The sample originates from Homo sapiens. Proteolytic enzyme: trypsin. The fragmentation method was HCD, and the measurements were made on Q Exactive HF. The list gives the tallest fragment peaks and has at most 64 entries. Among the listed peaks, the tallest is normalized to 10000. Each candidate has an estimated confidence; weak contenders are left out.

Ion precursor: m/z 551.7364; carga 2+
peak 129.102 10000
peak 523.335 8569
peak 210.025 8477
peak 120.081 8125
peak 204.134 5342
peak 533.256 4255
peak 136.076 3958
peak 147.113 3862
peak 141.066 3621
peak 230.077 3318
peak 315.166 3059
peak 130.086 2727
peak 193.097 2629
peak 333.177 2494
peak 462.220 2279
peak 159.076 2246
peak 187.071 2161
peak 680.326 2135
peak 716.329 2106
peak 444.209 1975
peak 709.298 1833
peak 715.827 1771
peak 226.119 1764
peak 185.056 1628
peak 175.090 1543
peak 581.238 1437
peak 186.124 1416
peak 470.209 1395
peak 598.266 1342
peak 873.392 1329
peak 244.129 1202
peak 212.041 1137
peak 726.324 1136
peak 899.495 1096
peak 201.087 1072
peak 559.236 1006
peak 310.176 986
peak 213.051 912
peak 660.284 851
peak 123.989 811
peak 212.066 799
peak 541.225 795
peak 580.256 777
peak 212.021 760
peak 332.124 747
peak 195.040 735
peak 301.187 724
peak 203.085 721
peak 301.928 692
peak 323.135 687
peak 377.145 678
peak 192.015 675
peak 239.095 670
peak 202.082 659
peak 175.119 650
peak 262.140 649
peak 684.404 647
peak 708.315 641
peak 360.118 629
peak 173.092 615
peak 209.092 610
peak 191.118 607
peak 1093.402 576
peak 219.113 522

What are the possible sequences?
DNFQQC[+57.0215]YK (very strong)

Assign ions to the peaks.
{"y1": 147.113, "y2": 310.176, "y3": 470.209, "y4": 598.266, "y5": 726.324, "y6": 873.392, "b2": 230.077, "b3": 377.145, "y1-H2O": 129.102, "y1-NH3": 130.086, "y4-H2O": 580.256, "y4-NH3": 581.238, "y5-NH3": 709.298, "b2-H2O": 212.066, "b2-NH3": 213.051, "b3-NH3": 360.118, "a2": 202.082, "imm(F)": 120.081, "imm(Y)": 136.076}

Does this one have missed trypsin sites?
Count: 0.

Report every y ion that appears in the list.
y1, y2, y3, y4, y5 and y6.

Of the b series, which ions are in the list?
b2 and b3.